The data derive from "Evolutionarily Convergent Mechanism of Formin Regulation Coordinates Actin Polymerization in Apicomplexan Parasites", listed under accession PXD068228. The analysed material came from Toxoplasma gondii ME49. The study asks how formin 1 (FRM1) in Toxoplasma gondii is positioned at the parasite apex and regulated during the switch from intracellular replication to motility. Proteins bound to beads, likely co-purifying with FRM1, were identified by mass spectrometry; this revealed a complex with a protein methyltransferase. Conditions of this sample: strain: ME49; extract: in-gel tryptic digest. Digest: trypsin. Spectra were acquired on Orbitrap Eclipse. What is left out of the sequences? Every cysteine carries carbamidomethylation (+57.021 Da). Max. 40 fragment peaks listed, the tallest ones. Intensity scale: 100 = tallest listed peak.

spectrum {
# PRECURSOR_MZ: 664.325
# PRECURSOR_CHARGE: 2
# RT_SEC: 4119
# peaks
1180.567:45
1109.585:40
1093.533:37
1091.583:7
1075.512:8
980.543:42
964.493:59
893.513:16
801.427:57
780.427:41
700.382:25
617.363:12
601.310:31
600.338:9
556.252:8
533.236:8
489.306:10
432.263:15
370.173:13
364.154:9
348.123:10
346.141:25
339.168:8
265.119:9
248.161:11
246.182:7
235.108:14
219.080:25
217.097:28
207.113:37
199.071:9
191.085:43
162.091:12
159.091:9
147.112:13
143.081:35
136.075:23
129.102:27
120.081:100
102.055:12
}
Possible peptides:
- SMESLYQQITK, 90%
PTMs: none
Molecular formula: C57H94N14O20S
Theoretical neutral mass: 1326.6490 Da
Cleavages seen: 8 of 10
Protein: Doublecortin domain-containing protein (TGME49_256030, A0A125YHL5)
Protein positions: 177-187
Stretches of unproven order: S1-M2, Q8-I9
Labelled peaks: 191.09 a2 | 980.54 y8 | 780.43 y6 | 1109.59 y9 | 129.10 y1-H2O | 219.08 b2 | 136.08 Y immonium | 893.51 y7 | 147.11 y1 | 102.06 E immonium | 617.36 y5 | 248.16 y2 | 489.31 y4 | 348.12 b3 | 600.34 y5-NH3 | 1091.58 y9-H2O